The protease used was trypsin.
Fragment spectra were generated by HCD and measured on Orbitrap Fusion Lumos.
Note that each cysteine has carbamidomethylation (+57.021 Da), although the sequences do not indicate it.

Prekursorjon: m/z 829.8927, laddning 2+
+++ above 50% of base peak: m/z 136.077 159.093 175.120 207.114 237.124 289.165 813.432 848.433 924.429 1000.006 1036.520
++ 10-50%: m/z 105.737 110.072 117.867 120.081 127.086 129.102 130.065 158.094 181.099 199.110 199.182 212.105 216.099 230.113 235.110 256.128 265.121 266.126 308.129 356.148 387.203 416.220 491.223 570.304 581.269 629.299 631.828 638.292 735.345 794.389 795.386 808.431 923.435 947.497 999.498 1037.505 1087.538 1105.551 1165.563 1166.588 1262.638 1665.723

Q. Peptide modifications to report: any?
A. No modifications to list.

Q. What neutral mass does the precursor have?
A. 1657.771 Da, obtained as 2 × (m/z − 1.00728).

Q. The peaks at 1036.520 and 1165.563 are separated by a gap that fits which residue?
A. It works out to 129.043, which fits glutamate (E) (residue mass 129.043).

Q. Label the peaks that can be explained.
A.
175.120	y1
289.165	y2
491.223	y4
794.389	y7
923.435	y8
1036.520	y9
1165.563	y10
265.121	b2
158.094	y1-NH3
237.124	a2
120.081	imm. F
136.077	imm. Y

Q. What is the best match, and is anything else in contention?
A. TYTQEIEGFVSDNR [high]

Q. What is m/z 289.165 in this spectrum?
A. m/z 289.165 represents y2, namely the last 2 residues (NR), charge 1+.